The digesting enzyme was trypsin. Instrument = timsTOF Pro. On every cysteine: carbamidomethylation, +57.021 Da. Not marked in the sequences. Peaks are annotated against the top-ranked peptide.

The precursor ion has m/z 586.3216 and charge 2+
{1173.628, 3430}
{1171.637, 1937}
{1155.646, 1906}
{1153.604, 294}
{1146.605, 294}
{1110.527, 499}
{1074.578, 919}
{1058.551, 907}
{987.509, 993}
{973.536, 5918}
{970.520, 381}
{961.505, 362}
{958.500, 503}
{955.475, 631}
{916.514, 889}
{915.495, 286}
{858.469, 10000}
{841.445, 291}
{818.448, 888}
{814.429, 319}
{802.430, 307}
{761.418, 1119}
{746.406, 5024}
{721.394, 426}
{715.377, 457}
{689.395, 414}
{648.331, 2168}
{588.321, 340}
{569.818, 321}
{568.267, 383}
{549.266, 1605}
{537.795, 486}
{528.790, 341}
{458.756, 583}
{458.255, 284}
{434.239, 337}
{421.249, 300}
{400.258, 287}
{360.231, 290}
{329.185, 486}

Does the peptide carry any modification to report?
No, nothing to report.

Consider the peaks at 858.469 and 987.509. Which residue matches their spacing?
Gap: 129.040 | Match: glutamate (E) | Residue mass: 129.043

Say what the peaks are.
434.239 y4, 549.266 y5 +D, 648.331 y6 +V, 761.418 y7 +L, 858.469 y8 +P, 987.509 y9 +E, 1058.551 y10 +A, 841.445 y8-NH3, 1171.637 precursor

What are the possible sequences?
LAEPLVDSTAR
Assignment confidence: confident, 99%
Next best: nothing close

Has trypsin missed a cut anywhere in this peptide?
None were missed.